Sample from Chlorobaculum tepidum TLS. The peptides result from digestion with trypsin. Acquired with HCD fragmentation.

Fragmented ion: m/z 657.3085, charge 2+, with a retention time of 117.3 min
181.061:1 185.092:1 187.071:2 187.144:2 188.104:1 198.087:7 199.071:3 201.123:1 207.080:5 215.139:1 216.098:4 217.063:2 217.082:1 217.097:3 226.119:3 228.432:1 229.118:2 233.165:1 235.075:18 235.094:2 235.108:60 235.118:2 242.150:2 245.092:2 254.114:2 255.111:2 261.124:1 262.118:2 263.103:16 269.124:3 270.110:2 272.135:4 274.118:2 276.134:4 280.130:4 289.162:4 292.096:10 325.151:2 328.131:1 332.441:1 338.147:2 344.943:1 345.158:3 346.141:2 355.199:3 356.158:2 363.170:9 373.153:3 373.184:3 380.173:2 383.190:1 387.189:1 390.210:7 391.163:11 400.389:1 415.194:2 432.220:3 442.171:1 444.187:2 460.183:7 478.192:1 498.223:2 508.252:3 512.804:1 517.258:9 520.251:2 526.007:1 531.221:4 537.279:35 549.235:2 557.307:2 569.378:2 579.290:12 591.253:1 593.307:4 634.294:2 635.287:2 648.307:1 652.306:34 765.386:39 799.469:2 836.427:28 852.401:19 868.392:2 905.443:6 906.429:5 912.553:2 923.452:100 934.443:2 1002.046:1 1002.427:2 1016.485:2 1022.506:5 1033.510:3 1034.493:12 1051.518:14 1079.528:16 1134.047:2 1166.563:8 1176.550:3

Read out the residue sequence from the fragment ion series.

The neutral mass is 1312.602 Da for the 2+ precursor at m/z 657.3085.

Here is the y series, read from the C-terminus and starting from water plus a proton (19.018):
y2 289.162: +270.144 = a gap consistent with N + R
y3 390.210: +101.048 = T
y4 537.279: +147.069 = F
y5 652.306: +115.027 = D
y6 765.386: +113.080 = L/I
y7 836.427: +71.041 = A
y8 923.452: +87.025 = S
y9 1051.518: +128.066 = Q
The last y ion falls 262.09 short of MH+, which corresponds to a gap consistent with D + F, or M + M

b ladder from the N-terminus, baseline proton = 1.007:
b2 263.103: +262.096 = a gap consistent with D + F, or M + M
b3 391.163: +128.060 = Q
b4 478.192: +87.029 = S
b5 549.235: +71.043 = A

So far the sequence reads [262.096 Da]QSALDFT[270.144 Da], with masses in place of the unread parts. Leu and Ile weigh the same, so both are written L.

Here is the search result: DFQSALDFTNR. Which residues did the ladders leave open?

262.096: DF, 262.095 by calculation
270.144: NR, 270.144 by calculation
The peptide's calculated mass is 1312.605 Da.

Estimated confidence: confident
Fragment annotation: 289.162: y2, 390.210: y3, 537.279: y4, 652.306: y5, 765.386: y6, 836.427: y7, 923.452: y8, 1051.518: y9, 263.103: b2, 391.163: b3, 478.192: b4, 549.235: b5, 272.135: y2-17, 373.184: y3-17, 520.251: y4-17, 634.294: y5-18, 905.443: y8-18, 906.429: y8-17, 1033.510: y9-18, 1034.493: y9-17, 517.258: y9-18^2+, 245.092: b2-18, 373.153: b3-18, 460.183: b4-18, 531.221: b5-18, 235.108: a2, 363.170: a3, 648.307: precursor-18^2+, 188.104: QS-28 internal, 198.087: QS-18 internal, 201.123: LD-28 internal, 216.098: QS internal, 229.118: LD internal, 276.134: FQ internal, 387.189: SALD internal
Likely also present: M(ox)SGVASWFQER/2 at m/z 657.30, with 235.075: b2, 292.096: b3, 432.220: y3, 579.290: y4, 852.401: y6, 1022.506: y8, 1079.528: y9, 1166.563: y10